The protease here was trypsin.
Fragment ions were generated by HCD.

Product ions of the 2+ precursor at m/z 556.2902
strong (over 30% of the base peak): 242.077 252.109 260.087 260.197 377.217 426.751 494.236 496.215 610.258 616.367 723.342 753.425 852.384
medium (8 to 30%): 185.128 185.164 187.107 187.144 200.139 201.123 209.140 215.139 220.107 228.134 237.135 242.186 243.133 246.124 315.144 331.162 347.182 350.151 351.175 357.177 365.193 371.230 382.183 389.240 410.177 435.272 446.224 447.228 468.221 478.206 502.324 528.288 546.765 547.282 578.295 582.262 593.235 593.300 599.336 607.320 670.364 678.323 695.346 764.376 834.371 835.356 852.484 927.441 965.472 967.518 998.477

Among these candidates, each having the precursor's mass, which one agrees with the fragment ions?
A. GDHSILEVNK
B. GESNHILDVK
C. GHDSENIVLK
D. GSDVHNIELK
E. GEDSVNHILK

D. The b and y ions that match come to 1 for A, 1 for B, 3 for C, 14 for D and 3 for E.

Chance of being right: 0.99
Assignments: 200.139 [int. NI-CO]; 209.140 [int. VH-CO]; 215.139 [int. IE-CO]; 228.134 [int. NI]; 237.135 [int. VH]; 242.077 [b3-H2O]; 242.186 [y2-H2O]; 243.133 [int. IE]; 252.109 [int. HN]; 260.087 [b3]; 260.197 [y2]; 351.175 [int. VHN]; 357.177 [int. NIE]; 365.193 [int. HNI]; 371.230 [y3-H2O]; 377.217 [y6^2]; 389.240 [y3]; 426.751 [y7^2]; 468.221 [a5]; 478.206 [b5-H2O]; 494.236 [int. HNIE]; 496.215 [b5]; 502.324 [y4]; 547.282 [parent-H2O^2]; 582.262 [a6]; 593.235 [b6-NH3]; 599.336 [y5-NH3]; 610.258 [b6]; 616.367 [y5]; 695.346 [a7]; 723.342 [b7]; 753.425 [y6]; 834.371 [b8-H2O]; 835.356 [b8-NH3]; 852.384 [b8]; 965.472 [b9]; 967.518 [y8]